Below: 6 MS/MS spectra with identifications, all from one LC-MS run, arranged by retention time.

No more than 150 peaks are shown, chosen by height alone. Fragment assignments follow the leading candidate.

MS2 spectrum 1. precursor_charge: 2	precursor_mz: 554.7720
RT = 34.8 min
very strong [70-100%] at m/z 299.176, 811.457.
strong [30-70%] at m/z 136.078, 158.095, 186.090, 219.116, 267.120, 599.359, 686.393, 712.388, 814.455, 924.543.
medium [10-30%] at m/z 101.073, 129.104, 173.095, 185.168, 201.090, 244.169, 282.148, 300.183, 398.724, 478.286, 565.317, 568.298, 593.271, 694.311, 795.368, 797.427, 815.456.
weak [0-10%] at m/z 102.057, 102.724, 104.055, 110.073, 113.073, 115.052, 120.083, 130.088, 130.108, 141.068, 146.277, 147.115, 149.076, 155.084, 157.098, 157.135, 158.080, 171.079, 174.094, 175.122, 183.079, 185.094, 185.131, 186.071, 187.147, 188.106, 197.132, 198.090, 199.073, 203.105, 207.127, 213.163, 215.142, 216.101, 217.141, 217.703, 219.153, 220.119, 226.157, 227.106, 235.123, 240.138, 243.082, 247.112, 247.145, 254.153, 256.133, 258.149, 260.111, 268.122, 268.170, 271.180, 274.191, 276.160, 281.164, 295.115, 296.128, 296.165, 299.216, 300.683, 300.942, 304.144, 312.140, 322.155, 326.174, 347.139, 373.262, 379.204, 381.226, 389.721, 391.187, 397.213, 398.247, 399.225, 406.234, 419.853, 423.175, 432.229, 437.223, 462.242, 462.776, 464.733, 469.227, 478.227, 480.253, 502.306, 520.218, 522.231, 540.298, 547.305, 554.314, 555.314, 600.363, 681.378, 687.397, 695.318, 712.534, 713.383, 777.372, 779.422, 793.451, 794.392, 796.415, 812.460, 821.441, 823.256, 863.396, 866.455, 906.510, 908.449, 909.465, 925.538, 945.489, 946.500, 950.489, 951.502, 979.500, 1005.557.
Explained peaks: y(1)+ at 147.115; y(2)+ at 276.160; y(3)+ at 391.187; y(4)+ at 522.231; y(5)+ at 593.271; y(6)+ at 694.311; y(7)+ at 795.368; y(8)+ at 908.449; y(9)+ at 979.500; b(2)+ at 201.090; y(1)-H2O+ at 129.104; y(1)-NH3+ at 130.088; y(2)-H2O+ at 258.149; b(2)-H2O+ at 183.079; b(3)-H2O+ at 296.165; b(4)-H2O+ at 397.213; a(1)+ at 102.057; a(2)+ at 173.095; immonium M at 104.055; y(1)-H2O+ M+1 at 130.108; y(6)+ M+1 at 695.318
Top hit: EAITTAMDEK
Match probability: 90%
Mass error: +15.9 ppm
Matched intensity: 13%
Apparently also in the isolation window: NAIVFSPHPK, 2+, precursor 555.32. Ions: b(2)+ at 186.090; y(2)+ at 244.169; b(3)+ at 299.176; b(4)+ at 398.247; y(4)+ at 478.286; y(5)+ at 565.317; y(6)+ at 712.388; y(7)+ at 811.457; y(8)+ at 924.543

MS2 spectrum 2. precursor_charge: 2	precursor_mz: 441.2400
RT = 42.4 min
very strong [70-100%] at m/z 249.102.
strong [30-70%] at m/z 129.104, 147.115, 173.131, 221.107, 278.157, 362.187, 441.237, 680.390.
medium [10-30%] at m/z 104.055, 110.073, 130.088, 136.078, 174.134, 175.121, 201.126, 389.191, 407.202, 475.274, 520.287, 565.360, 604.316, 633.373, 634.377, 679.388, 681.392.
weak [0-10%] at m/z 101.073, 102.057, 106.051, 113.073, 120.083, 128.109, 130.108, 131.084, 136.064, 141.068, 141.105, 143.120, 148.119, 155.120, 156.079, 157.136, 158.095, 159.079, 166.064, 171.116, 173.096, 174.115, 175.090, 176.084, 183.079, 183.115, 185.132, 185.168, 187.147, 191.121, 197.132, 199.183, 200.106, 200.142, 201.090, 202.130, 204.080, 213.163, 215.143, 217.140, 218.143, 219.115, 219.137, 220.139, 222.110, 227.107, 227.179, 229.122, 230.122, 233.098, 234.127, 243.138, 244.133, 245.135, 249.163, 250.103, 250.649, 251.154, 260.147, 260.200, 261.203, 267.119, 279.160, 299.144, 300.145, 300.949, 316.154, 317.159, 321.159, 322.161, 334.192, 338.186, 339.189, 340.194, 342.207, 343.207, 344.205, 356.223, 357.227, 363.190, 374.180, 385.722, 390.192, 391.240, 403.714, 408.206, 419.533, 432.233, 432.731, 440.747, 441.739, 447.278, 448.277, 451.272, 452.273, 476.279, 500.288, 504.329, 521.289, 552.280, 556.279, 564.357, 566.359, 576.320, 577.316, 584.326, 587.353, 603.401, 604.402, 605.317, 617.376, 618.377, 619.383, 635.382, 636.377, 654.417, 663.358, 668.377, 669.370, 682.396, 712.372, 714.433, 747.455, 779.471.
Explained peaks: y(1)+ at 147.115; y(2)+ at 278.157; y(3)+ at 407.202; y(4)+ at 520.287; y(5)+ at 633.373; y(6)++ at 385.722; b(2)+ at 249.102; b(3)+ at 362.187; b(4)+ at 475.274; b(5)+ at 604.316; y(1)-H2O+ at 129.104; y(1)-NH3+ at 130.088; y(2)-H2O+ at 260.147; y(3)-H2O+ at 389.191; a(2)+ at 221.107; a(3)+ at 334.192; a(4)+ at 447.278; a(5)+ at 576.320; precursor-H2O++ at 432.233; precursor++ at 441.237; int(LL-CO) at 199.183; int(LE-CO) at 215.143; int(LL) at 227.179; int(LE) at 243.138; int(HL) at 251.154; int(LLE) at 356.223; int(LEM) at 374.180; immonium Q at 101.073; immonium E at 102.057; immonium M at 104.055; immonium H at 110.073; y(1)-H2O+ M+1 at 130.108; y(1)+ M+1 at 148.119; a(2)+ M+1 at 222.110; b(2)+ M+1 at 250.103; y(2)+ M+1 at 279.160; int(LLE) M+1 at 357.227; b(3)+ M+1 at 363.190; y(3)-H2O+ M+1 at 390.192; y(3)+ M+1 at 408.206; precursor-H2O++ M+1 at 432.731; precursor++ M+1 at 441.739; b(4)+ M+1 at 476.279; y(4)+ M+1 at 521.289; b(5)+ M+1 at 605.317; y(5)+ M+1 at 634.377; y(5)+ M+2 at 635.382
Top hit: [-17.0265]-QHLLEMK
Match probability: 99%
Mass error: +20.1 ppm
Matched intensity: 57%
Apparently also in the isolation window: TVDLIYR, 2+, precursor 440.26. Ions: y(1)+ at 175.121; b(2)+ at 201.126; b(3)+ at 316.154; y(2)+ at 338.186; y(3)+ at 451.272; y(4)+ at 564.357; y(5)+ at 679.388

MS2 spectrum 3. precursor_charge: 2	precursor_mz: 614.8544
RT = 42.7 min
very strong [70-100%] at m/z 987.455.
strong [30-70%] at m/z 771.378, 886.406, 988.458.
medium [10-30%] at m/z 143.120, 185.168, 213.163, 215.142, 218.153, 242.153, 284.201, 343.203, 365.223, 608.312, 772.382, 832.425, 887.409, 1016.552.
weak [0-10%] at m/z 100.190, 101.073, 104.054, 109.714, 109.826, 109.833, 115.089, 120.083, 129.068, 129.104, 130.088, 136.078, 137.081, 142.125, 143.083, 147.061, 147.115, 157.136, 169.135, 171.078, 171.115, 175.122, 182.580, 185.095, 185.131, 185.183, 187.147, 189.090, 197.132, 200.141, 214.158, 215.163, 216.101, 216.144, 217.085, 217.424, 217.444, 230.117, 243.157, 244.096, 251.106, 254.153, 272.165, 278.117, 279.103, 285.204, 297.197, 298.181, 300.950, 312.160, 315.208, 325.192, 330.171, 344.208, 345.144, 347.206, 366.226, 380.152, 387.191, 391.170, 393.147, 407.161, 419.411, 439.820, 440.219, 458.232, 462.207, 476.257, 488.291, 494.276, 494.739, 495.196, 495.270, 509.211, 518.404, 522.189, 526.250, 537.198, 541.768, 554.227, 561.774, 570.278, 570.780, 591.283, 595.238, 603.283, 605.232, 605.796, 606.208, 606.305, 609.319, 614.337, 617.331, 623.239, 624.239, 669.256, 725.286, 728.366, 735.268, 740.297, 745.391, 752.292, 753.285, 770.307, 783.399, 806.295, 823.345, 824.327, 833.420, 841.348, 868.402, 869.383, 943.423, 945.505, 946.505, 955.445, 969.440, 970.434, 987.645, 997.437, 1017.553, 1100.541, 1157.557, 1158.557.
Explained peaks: y(1)+ at 175.122; y(4)+ at 488.291; y(5)+ at 617.331; y(6)+ at 745.391; y(7)+ at 832.425; y(8)+ at 945.505; y(9)+ at 1016.552; b(2)+ at 213.163; b(3)+ at 284.201; y(6)-NH3+ at 728.366; a(2)+ at 185.168; immonium Q at 101.073; b(3)+ M+1 at 285.204; y(8)+ M+1 at 946.505; y(9)+ M+1 at 1017.553
Top hit: VIALSQEEAIR
Match probability: 90%
Mass error: +9.7 ppm
Matched intensity: 15%
Apparently also in the isolation window: AGITDYNEFAK, 2+, precursor 614.81. Ions: b(2)+ at 129.068; y(1)+ at 147.115; y(2)+ at 218.153; b(3)+ at 242.153; b(4)+ at 343.203; y(3)+ at 365.223; b(5)+ at 458.232; y(5)+ at 608.312; y(6)+ at 771.378; y(7)+ at 886.406; y(8)+ at 987.455; y(9)+ at 1100.541; y(10)+ at 1157.557

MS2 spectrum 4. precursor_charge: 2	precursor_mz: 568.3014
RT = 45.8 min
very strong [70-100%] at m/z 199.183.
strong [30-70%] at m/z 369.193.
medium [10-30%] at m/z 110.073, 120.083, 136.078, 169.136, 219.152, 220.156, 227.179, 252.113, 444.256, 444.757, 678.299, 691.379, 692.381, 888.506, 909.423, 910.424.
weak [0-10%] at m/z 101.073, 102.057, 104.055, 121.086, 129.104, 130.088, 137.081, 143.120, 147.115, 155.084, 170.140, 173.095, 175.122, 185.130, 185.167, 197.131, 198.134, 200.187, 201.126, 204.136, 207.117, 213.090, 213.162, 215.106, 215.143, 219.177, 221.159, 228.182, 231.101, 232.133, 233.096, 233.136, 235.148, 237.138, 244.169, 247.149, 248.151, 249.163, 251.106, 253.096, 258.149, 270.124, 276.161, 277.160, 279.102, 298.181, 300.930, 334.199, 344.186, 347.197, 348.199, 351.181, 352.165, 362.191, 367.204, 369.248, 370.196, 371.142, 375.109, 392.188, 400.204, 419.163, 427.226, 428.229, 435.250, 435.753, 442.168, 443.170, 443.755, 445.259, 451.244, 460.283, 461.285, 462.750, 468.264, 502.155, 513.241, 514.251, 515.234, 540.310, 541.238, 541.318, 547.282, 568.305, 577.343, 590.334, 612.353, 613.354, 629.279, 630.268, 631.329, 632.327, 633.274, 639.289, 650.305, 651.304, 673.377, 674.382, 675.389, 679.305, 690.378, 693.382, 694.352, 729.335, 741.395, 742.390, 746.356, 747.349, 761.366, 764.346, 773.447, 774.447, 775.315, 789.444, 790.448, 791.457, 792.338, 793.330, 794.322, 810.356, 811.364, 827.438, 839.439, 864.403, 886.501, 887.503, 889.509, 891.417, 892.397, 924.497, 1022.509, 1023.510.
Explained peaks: y(2)+ at 232.133; y(3)+ at 369.193; y(4)+ at 468.264; y(5)+ at 631.329; y(6)+ at 746.356; y(7)+ at 909.423; y(8)+ at 1022.509; b(2)+ at 227.179; y(2)-NH3+ at 215.106; y(3)-H2O+ at 351.181; y(3)-NH3+ at 352.165; y(6)-NH3+ at 729.335; y(7)-H2O+ at 891.417; y(7)-NH3+ at 892.397; a(2)+ at 199.183; precursor++ at 568.305; int(VH) at 237.138; int(IY-CO) at 249.163; int(YD-CO) at 251.106; int(HN) at 252.113; int(IY) at 277.160; int(YD) at 279.102; int(IYD) at 392.188; int(YVH) at 400.204; int(YDY) at 442.168; int(YVHN) at 514.251; int(DYVH) at 515.234; int(YDYV) at 541.238; immonium H at 110.073; immonium Y at 136.078; immonium Y M+1 at 137.081; a(2)+ M+1 at 200.187; b(2)+ M+1 at 228.182; y(2)+ M+1 at 233.136; y(3)+ M+1 at 370.196; int(YDY) M+1 at 443.170; y(5)+ M+1 at 632.327; y(7)+ M+1 at 910.424; y(8)+ M+1 at 1023.510
Top hit: IIYDYVHNV
Match probability: 99%
Mass error: +15.2 ppm
Matched intensity: 47%
Apparently also in the isolation window: FVPVTELAEK, 2+, precursor 566.83. Ions: y(1)+ at 147.115; b(2)+ at 247.149; y(2)+ at 276.161; y(3)+ at 347.197; y(4)+ at 460.283; y(6)+ at 690.378; y(7)+ at 789.444; y(8)+ at 886.501

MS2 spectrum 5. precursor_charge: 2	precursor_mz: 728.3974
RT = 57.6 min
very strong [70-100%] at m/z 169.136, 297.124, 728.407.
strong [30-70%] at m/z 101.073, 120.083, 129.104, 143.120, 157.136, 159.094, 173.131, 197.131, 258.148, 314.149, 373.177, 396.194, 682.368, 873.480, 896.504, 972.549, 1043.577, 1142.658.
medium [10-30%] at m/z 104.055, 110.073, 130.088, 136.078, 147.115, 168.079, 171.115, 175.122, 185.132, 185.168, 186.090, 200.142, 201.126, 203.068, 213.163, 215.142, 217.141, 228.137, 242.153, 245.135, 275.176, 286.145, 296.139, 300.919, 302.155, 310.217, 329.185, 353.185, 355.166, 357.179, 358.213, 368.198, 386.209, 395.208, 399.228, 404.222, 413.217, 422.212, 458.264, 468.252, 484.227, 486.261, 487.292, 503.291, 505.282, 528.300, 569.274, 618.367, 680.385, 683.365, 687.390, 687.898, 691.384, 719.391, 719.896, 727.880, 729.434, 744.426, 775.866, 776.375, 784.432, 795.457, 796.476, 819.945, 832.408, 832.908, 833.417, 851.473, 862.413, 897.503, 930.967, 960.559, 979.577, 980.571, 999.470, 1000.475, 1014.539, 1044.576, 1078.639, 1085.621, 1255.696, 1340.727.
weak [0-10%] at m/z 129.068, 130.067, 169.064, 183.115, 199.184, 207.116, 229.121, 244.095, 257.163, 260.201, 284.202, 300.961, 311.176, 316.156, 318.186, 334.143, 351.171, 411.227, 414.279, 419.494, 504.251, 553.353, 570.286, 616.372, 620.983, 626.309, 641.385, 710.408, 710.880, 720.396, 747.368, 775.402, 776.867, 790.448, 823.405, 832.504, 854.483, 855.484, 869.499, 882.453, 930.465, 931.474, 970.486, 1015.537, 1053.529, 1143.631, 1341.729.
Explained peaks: y(1)+ at 147.115; y(2)+ at 275.176; y(3)+ at 422.212; y(4)+ at 569.274; y(5)+ at 682.368; y(6)+ at 795.457; y(7)+ at 896.504; y(8)+ at 1043.577; y(9)+ at 1142.658; b(2)+ at 186.090; b(3)+ at 314.149; b(4)+ at 413.217; y(1)-H2O+ at 129.104; y(1)-NH3+ at 130.088; y(2)-H2O+ at 257.163; y(2)-NH3+ at 258.148; y(3)-CH4SO+ at 358.213; y(4)-CH4SO+ at 505.282; y(5)-CH4SO+ at 618.367; y(7)-CH4SO+ at 832.504; y(8)-CH4SO+ at 979.577; y(9)-CH4SO+ at 1078.639; b(2)-H2O+ at 168.079; b(2)-NH3+ at 169.064; b(3)-H2O+ at 296.139; b(3)-NH3+ at 297.124; b(4)-H2O+ at 395.208; b(4)-NH3+ at 396.194; b(8)-H2O+ at 869.499; a(1)+ at 101.073; precursor-H2O++ at 719.391; immonium M at 104.055; immonium F at 120.083; precursor-H2O++ M+1 at 719.896; precursor-H2O++ M+2 at 720.396; y(7)+ M+1 at 897.503; y(8)-CH4SO+ M+1 at 980.571; y(8)+ M+1 at 1044.576
Top hit: QGQVFTILFM[+15.9949]QK
Match probability: 99%
Mass error: +14.5 ppm
Matched intensity: 35%

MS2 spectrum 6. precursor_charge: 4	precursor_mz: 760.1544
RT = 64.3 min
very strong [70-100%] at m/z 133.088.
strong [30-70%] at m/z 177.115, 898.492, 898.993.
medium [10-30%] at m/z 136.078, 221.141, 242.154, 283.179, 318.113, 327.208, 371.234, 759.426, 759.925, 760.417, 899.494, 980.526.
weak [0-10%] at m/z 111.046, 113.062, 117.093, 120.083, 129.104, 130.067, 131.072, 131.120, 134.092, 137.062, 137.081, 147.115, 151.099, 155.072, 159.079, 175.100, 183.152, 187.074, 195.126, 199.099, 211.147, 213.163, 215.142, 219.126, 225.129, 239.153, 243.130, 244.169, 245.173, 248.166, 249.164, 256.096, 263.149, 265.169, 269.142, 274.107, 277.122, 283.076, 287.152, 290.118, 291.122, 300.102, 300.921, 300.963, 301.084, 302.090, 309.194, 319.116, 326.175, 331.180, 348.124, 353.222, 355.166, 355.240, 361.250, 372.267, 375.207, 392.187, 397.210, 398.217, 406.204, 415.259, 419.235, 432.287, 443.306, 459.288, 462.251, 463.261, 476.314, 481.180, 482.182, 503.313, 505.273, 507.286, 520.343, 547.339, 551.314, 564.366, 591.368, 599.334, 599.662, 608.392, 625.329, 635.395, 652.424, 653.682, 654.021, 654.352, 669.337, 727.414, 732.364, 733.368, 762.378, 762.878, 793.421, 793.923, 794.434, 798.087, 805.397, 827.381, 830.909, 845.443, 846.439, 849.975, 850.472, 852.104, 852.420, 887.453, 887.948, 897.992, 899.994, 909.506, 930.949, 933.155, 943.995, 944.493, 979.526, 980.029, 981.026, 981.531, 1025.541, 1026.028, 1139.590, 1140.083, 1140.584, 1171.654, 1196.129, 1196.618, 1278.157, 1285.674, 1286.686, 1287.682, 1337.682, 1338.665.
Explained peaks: y(3)+ at 462.251; y(6)+ at 827.381; y(11)++ at 669.337; y(12)++ at 762.378; y(13)++ at 830.909; y(14)++ at 887.453; y(15)++ at 943.995; y(18)++ at 1139.590; y(19)++ at 1196.129; y(20)+++ at 852.104; b(2)+ at 242.154; b(3)+ at 355.240; b(2)-NH3+ at 225.129; immonium Y at 136.078; immonium Y M+1 at 137.081; y(12)++ M+1 at 762.878; y(14)++ M+1 at 887.948; y(15)++ M+1 at 944.493; y(18)++ M+1 at 1140.083; y(18)++ M+2 at 1140.584
Top hit: LQLEYIDLYLIHWPVADKYSDTWR
Match probability: 90%
Mass error: +16.4 ppm
Matched intensity: 9%

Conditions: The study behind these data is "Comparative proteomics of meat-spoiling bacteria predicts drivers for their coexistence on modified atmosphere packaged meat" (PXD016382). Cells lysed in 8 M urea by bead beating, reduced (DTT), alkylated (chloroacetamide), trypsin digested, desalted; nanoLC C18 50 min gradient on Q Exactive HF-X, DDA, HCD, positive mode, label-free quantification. Sample conditions: material: bacterial cells; medium: meat simulation medium; time: exponential growth phase. Cleavage enzyme: trypsin. Acquisition details: instrument Q Exactive HF-X, fragmentation HCD.